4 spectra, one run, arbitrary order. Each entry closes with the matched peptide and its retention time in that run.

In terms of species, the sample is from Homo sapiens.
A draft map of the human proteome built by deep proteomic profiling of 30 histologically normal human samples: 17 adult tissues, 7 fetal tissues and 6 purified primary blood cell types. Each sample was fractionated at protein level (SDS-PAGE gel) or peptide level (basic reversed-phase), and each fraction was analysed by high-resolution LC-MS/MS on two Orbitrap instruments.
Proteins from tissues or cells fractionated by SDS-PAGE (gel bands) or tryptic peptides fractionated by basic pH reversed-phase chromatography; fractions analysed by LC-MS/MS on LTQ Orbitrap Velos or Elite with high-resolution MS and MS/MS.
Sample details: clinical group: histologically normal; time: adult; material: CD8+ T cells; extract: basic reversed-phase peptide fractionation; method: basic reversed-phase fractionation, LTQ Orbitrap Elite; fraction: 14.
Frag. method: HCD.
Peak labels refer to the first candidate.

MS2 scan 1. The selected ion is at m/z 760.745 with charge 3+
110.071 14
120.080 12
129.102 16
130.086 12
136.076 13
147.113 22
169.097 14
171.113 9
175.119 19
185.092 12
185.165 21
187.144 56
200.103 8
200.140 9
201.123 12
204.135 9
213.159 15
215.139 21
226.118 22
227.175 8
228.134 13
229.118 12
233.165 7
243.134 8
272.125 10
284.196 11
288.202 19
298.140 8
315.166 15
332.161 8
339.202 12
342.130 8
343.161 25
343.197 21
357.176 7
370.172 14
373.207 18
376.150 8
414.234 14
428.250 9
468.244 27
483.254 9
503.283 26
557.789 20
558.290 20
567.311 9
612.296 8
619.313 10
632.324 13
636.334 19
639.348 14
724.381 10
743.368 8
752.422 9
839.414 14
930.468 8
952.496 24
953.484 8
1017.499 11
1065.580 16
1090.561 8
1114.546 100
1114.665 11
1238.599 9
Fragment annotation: y1 +K (147.113); y2 +G (204.135); y5 +GLE (503.283); y6 +E (632.324); y7 2+ +I (373.207); y11 2+ (557.789); b2 +TI (215.139); b3 +Q (343.197); b4 +A (414.234); b6 +PQ (639.348); b7 +L (752.422); y1-H2O (129.102); y1-NH3 (130.086); y3-H2O (315.166); y4-H2O (428.250); a2 (187.144); internal-PQL (339.202); internal-NIE (357.176); internal-PSAN (370.172); internal-PQLE (468.244); internal-PSANI (483.254); internal-PQLEV (567.311); internal-PSANIE (612.296); y11 2+ 13C (558.290)
Best candidate: TIQAPQLEVSVPSANIEGLEGK, probability 99%
Retention time: 72.0 min

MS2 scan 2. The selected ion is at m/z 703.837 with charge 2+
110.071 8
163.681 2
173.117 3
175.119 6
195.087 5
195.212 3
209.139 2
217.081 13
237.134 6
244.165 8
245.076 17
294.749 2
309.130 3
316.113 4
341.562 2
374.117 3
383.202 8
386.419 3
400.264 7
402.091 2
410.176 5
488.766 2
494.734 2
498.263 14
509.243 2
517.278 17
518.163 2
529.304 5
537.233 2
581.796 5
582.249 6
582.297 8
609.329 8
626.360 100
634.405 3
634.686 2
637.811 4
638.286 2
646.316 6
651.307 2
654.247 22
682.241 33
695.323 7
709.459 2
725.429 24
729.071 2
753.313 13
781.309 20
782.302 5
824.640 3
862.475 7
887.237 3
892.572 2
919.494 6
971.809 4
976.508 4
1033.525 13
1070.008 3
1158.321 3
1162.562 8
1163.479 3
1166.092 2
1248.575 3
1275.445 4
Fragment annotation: y2 +PK (244.165); y3 +R (400.264); y4 +E (529.304); y5 +P (626.360); y6 +V (725.429); y7 +H (862.475); y8 +G (919.494); y9 +G (976.508); y9 2+ (488.766); y10 2+ +G (517.278); y11 2+ +E (581.796); y12 2+ +E (646.316); b2 +DE (245.076); b3 +E (374.117); b7 (682.241); b8 +V (781.309); b11 +PER (1163.479); b11 2+ (582.249); y5-NH3 (609.329); y12-NH3 2+ (637.811); a2 (217.081); a7 (654.247); a8 (753.313); precursor-NH3 2+ (695.323); internal-GH (195.087); internal-HV-CO (209.139); internal-HV (237.134); internal-GGGH (309.130); internal-EEG (316.113); internal-PER (383.202); H immonium (110.071)
Best candidate: DEEGGGHVPERPK, probability 99%
Retention time: 25.1 min

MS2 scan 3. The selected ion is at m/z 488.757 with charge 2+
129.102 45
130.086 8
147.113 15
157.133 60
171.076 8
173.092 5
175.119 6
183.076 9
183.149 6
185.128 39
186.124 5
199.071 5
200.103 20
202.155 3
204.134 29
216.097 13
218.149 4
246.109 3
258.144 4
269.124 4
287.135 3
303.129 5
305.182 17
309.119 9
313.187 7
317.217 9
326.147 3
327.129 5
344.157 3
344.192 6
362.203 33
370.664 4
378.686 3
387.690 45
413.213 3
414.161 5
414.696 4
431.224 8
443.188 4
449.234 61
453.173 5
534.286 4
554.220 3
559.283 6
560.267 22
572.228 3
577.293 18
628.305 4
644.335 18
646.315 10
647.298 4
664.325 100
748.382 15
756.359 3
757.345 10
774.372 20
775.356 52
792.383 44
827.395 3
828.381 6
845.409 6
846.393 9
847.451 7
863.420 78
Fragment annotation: y1 +K (147.113); y2 +G (204.134); y3 +T (305.182); y4 +G (362.203); y5 +S (449.234); y6 +Q (577.293); y7 +S (664.325); y8 +Q (792.383); y9 +A (863.420); b2 +IA (185.128); b3 +Q (313.187); y1-H2O (129.102); y1-NH3 (130.086); y2-H2O (186.124); y4-H2O (344.192); y5-H2O (431.224); y6-H2O (559.283); y6-NH3 (560.267); y7-H2O (646.315); y7-NH3 (647.298); y8-H2O (774.372); y8-NH3 (775.356); y8-H2O 2+ (387.690); y9-H2O (845.409); y9-NH3 (846.393); a2 (157.133); internal-AQ (200.103); internal-QS (216.097); internal-SGT (246.109); internal-AQS-H2O (269.124); internal-AQS (287.135); internal-SQS (303.129); internal-QSQ-H2O (326.147); internal-QSQ (344.157)
Best candidate: IAQSQSGTGK, probability 99%
Retention time: 9.5 min

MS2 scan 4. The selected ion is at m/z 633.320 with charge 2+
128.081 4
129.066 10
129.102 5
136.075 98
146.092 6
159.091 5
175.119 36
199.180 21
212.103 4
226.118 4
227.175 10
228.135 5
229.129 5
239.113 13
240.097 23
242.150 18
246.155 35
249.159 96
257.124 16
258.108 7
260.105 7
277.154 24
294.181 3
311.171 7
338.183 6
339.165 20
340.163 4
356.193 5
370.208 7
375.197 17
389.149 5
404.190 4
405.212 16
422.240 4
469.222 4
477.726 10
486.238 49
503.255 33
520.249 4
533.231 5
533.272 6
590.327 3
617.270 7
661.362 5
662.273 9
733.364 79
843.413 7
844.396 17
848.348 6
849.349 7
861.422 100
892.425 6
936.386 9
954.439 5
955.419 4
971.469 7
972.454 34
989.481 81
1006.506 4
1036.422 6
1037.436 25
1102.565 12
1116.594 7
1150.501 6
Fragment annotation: y1 +R (175.119); y2 +A (246.155); y3 +E (375.197); y4 +Q (503.255); y6 +VM (733.364); y7 +Q (861.422); y8 +Q (989.481); y9 +L (1102.565); b2 +YL (277.154); b3 +Q (405.212); b4 +Q (533.272); y2-NH3 (229.129); y5-NH3 (617.270); y7-H2O (843.413); y7-NH3 (844.396); y8-H2O (971.469); y8-NH3 (972.454); a2 (249.159); internal-QV (228.135); internal-QE-H2O (240.097); internal-LQ (242.150); internal-QQ (257.124); internal-QE (258.108); internal-MQ (260.105); internal-QQV (356.193); internal-LQQ (370.208); internal-MQE (389.149); Y immonium (136.075)
Best candidate: YLQQVMQEAR, probability 99%
Retention time: 41.2 min